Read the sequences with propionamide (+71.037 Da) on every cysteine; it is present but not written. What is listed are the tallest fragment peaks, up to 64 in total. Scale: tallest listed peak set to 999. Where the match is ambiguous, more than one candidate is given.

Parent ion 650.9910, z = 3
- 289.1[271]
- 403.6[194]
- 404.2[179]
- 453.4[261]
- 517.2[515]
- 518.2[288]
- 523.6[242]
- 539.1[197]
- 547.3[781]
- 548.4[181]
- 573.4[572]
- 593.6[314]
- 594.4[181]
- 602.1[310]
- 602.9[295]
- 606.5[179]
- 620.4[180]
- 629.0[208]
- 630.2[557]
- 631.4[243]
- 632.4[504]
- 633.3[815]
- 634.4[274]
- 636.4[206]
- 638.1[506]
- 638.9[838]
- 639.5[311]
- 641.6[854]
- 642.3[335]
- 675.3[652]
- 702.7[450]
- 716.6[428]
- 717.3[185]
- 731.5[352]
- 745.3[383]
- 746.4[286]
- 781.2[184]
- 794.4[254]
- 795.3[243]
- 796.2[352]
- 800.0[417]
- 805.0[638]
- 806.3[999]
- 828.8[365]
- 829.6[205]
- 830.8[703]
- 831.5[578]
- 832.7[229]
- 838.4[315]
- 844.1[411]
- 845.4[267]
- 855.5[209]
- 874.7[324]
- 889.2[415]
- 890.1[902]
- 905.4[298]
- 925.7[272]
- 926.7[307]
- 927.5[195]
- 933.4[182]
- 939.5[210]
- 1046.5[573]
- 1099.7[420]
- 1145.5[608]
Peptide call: AGITPESYNIVMQGDVTR (good)
Modified residues: none
Calculated mass: 1949.9517 Da
Matched intensity: 36%
Backbone bonds with an ion: 10 of 17
Neutral mass: 1949.951 Da
Identified fragments: 547.3 is y5+, 675.3 is y6+, 806.3 is y7+, 403.6 is y7++, 905.4 is y8+, 453.4 is y8++, 805.0 is y14++, 855.5 is y15++, 933.4 is b9+, 1046.5 is b10+, 523.6 is b10++, 1145.5 is b11+, 573.4 is b11++, 638.9 is b12++, 702.7 is b13++, 731.5 is b14++, 838.4 is b16++, 889.2 is b17++, 548.4 is y5+ M+1

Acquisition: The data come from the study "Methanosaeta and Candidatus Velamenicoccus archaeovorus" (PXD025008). Sample conditions: run type: fraction series; organism: Methanosaeta and Candidatus Velamenicoccus archaeovorus (enrichment culture); material: cells; medium: methanogenic medium with limonene as carbon source; fraction: gel slice 02. The digest was prepared with trypsin. Fragmentation was carried out by CID, with LTQ Orbitrap Velos as the instrument. MS2 resolution: low (0.5 m/z tolerance).